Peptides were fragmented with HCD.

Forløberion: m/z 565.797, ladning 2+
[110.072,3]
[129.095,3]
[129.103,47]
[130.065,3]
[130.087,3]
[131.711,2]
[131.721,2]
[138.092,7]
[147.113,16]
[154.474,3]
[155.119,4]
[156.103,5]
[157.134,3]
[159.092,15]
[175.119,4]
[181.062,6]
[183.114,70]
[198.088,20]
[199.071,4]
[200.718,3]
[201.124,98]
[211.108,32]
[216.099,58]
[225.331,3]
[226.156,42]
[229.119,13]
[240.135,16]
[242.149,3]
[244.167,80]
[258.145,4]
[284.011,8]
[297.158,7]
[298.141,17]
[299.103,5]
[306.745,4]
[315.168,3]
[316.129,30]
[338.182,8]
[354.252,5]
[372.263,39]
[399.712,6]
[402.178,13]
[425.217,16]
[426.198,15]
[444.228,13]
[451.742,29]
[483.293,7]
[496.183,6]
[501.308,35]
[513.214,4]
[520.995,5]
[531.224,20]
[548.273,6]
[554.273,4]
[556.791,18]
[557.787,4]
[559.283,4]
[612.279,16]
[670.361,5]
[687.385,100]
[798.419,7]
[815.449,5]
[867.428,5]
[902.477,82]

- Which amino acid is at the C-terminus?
  Lysine [K].

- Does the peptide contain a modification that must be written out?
  No, nothing to report.

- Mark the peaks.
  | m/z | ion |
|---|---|
| 147.11 | y1+ |
| 244.17 | y2+ |
| 372.26 | y3+ |
| 501.31 | y4+ |
| 687.39 | y5+ |
| 815.45 | y6+ |
| 902.48 | y7+ |
| 451.74 | y7++ |
| 229.12 | b2+ |
| 129.10 | y1-H2O+ |
| 130.09 | y1-NH3+ |
| 226.16 | y2-H2O+ |
| 354.25 | y3-H2O+ |
| 483.29 | y4-H2O+ |
| 242.15 | y4-H2O++ |
| 670.36 | y5-NH3+ |
| 798.42 | y6-NH3+ |
| 399.71 | y6-NH3++ |
| 211.11 | b2-H2O+ |
| 298.14 | b3-H2O+ |
| 426.20 | b4-H2O+ |
| 612.28 | b5-H2O+ |
| 201.12 | a2+ |
| 556.79 | prec-H2O++ |
| 198.09 | internal-SQ-H2O |
| 216.10 | internal-SQ |
| 240.14 | internal-EK-H2O |
| 258.15 | internal-EK |
| 297.16 | internal-VSQ-H2O |
| 315.17 | internal-VSQ |
| 316.13 | internal-WE |
| 402.18 | internal-SQW |
| 444.23 | internal-WEK |
| 531.22 | internal-SQWE |
| 159.09 | imm. W |

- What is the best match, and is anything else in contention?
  {"EVSQWEKPK": "high, 99%"}

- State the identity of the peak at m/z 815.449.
  The ion y6+ accounts for m/z 815.449: the last 6 residues (QWEKPK), charge 1+.

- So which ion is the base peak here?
  The peak at m/z 687.385 is y5+: the last 5 residues (WEKPK), charge 1+.

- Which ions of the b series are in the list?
  b2.